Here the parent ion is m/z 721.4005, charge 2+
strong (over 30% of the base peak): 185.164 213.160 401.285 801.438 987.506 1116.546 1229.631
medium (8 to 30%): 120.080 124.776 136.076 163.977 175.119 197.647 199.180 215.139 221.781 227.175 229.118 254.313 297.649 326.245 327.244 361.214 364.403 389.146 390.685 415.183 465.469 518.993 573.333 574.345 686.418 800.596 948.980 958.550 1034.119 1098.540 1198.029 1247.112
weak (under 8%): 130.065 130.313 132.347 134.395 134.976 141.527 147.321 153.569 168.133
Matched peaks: 175.119 y1, 401.285 y3, 573.333 y5, 686.418 y6, 801.438 y7, 987.506 y9, 1116.546 y10, 1229.631 y11, 213.160 b2, 326.245 b3, 1098.540 y10-H2O, 185.164 a2, 199.180 internal-LL-CO, 227.175 internal-LL, 229.118 internal-DL, 415.183 internal-GEDL
ID: VLLEGEDLGDLIR, probability 0.99
Mods: none
Chemical formula: C63H108N16O22
Precursor mass error: +2.8 ppm
Cleavages seen: 8 of 12
From protein: Cytidylate kinase (cmk, A0A2K8U589)
Residues: 94-106
Organism: Candidatus Thiodictyon
Observed mass: 1440.786 Da

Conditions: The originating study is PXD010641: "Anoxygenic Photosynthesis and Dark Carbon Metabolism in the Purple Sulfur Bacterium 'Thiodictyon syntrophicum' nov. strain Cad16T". organism=Candidatus Thiodictyon syntrophicum str. Cad16. Experimental condition: strain: Cad16T; genome: GCA_002813775.1; material: cells from in situ dialysis bag culture; medium: autotrophic Pfennig's medium II; setting: Lake Cadagno chemocline, in situ. Proteolysis was carried out with trypsin. Instrument: Q Exactive (fragmentation by HCD).